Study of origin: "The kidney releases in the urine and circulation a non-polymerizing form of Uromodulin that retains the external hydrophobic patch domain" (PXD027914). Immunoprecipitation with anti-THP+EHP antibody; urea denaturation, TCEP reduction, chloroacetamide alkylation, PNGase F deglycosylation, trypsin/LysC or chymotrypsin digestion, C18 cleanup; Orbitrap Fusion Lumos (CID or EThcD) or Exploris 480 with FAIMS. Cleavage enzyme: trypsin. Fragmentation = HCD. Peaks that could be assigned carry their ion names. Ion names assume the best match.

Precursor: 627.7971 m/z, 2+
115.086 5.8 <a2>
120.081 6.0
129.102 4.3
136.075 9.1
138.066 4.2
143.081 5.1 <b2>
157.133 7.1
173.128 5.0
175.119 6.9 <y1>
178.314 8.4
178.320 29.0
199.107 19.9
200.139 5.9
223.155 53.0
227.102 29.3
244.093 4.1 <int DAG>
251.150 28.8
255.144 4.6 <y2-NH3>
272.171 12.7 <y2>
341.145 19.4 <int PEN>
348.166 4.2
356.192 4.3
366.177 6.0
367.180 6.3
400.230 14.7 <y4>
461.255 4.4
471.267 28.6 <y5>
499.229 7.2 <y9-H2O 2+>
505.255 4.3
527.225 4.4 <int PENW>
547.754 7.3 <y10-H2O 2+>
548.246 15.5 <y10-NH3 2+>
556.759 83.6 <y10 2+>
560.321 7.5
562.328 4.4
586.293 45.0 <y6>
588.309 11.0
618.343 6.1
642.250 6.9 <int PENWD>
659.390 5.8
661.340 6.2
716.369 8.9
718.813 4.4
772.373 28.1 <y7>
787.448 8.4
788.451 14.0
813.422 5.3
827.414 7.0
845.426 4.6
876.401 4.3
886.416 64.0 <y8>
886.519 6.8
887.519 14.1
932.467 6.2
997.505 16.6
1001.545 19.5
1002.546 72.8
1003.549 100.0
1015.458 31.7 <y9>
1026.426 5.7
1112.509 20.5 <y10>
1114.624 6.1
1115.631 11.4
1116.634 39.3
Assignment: AAPENWDAGAPR, 0.99
Mods: none; Calculated monoisotopic mass: 1253.5789 Da; Precursor error: +0.6 ppm; Matched intensity: 40%; Bonds covered: 9 of 11; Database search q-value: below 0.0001; Measured neutral mass: 1253.580 Da; Order not shown by the fragments: G9-A10